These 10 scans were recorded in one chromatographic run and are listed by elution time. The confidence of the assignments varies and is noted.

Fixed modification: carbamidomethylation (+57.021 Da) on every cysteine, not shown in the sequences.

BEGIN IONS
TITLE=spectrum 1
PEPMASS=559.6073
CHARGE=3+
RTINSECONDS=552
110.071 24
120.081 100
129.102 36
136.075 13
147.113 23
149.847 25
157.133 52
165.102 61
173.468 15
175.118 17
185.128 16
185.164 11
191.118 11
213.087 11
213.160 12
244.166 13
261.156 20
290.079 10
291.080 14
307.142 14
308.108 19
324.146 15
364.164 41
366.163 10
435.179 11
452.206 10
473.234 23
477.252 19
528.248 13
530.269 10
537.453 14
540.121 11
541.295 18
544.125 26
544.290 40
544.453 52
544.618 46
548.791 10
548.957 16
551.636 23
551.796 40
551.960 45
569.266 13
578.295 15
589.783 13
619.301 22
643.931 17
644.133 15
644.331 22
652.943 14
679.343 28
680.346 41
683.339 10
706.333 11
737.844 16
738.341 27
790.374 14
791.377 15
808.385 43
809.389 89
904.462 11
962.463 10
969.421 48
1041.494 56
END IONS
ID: ALQWHPDK[GG]NPDNK
Reliability: moderate, 80%
Fragment matches:
110.071	immonium H
129.102	y1-H2O
147.113	y1
157.133	a2
185.128	b2
261.156	y2
473.234	y4
569.266	y5-H2O
589.783	y9(2+)
619.301	b5-NH3
737.844	y11-H2O(2+)
738.341	y11-NH3(2+)
1041.494	y8

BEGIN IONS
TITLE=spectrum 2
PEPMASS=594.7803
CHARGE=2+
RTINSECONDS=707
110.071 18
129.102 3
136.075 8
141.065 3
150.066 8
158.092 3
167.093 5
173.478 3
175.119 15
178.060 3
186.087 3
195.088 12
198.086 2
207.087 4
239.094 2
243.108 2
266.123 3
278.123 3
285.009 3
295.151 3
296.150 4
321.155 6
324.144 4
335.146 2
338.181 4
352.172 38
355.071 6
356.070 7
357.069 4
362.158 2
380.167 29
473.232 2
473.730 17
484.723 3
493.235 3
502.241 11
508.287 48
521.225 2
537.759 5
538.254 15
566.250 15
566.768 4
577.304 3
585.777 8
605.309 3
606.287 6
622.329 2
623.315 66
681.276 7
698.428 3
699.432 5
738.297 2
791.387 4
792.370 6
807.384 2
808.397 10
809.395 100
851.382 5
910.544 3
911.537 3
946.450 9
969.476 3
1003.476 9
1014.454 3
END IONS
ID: unknown
Seems to contain ions of: GGAGHWNGLYR, charge 2, m/z 594.29; its peaks: y1 175.119, b3 186.087, b4 243.108, y2 338.181, b5 380.167, y4 508.287, b6 566.250, y5 622.329

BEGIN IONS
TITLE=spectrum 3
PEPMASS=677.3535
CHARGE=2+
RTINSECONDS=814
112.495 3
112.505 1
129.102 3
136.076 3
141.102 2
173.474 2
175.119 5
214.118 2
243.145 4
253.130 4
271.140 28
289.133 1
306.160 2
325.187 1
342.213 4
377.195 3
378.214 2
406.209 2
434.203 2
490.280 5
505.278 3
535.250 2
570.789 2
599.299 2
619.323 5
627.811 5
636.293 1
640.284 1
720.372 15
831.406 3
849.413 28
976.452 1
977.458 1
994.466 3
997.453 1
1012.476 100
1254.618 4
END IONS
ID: no confident match

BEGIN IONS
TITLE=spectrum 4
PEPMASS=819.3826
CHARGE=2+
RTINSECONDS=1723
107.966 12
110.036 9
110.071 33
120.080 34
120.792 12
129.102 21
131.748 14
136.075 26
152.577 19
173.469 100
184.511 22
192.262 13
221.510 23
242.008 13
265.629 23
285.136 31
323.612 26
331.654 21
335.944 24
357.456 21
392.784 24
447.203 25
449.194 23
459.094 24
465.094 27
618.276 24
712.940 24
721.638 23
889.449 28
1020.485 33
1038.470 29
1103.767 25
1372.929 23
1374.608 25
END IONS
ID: no reliable match

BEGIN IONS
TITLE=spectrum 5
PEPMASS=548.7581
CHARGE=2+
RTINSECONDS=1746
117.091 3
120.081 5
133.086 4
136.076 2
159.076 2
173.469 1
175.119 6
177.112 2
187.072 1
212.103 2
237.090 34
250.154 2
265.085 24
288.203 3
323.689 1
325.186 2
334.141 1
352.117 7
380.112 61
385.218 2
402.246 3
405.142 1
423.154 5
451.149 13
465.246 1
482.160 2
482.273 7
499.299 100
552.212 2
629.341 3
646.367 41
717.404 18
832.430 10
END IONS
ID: unassigned

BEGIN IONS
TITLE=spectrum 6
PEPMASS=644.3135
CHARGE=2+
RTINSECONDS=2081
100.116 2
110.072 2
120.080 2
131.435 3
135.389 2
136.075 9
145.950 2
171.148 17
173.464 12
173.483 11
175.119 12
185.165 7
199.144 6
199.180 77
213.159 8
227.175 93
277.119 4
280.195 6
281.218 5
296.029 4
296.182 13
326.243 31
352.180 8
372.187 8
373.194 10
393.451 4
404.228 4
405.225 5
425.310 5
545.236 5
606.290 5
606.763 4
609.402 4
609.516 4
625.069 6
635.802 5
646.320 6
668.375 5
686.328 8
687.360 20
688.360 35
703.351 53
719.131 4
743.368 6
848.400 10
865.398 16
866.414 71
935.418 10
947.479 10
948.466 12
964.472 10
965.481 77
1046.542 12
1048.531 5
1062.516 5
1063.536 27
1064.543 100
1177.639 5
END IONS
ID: not identified

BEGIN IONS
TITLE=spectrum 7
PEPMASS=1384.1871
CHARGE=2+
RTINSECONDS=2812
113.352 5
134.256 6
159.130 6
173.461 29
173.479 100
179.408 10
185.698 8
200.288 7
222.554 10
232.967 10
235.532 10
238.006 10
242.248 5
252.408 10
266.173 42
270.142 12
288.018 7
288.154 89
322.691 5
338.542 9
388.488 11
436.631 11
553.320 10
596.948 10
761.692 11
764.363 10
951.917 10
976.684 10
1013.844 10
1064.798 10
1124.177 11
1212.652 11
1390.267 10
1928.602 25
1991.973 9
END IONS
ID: unidentified

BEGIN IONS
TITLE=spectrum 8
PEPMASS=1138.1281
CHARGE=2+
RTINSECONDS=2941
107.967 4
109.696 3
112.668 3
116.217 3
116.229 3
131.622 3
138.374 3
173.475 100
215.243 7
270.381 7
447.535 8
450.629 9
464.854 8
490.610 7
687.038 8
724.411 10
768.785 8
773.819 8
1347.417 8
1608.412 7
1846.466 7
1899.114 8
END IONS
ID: not identified

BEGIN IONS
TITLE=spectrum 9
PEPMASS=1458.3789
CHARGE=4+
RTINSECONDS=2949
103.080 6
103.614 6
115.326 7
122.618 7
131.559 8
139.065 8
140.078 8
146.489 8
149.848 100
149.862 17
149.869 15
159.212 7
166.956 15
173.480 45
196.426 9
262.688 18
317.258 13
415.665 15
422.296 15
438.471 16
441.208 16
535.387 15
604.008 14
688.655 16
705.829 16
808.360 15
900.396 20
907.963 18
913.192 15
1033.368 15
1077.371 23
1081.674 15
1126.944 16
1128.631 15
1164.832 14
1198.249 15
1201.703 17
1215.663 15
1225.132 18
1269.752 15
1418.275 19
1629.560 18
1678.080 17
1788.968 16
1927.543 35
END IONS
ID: not identified

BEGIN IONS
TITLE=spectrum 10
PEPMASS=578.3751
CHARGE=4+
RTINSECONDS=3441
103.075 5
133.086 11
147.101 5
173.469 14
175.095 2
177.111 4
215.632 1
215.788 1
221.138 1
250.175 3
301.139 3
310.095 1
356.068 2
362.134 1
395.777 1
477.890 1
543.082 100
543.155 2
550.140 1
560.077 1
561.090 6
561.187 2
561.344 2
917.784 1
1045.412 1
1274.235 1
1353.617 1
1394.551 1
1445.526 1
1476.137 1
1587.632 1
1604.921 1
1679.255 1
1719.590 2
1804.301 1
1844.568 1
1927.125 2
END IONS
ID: no reliable match

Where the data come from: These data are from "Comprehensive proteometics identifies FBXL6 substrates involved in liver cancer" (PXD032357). The sample comes from Mus musculus. Conditions of this sample: material: liver tissue; health: hepatocellular carcinoma. Protease: trypsin. MS instrument: Orbitrap Fusion | fragmentation: HCD.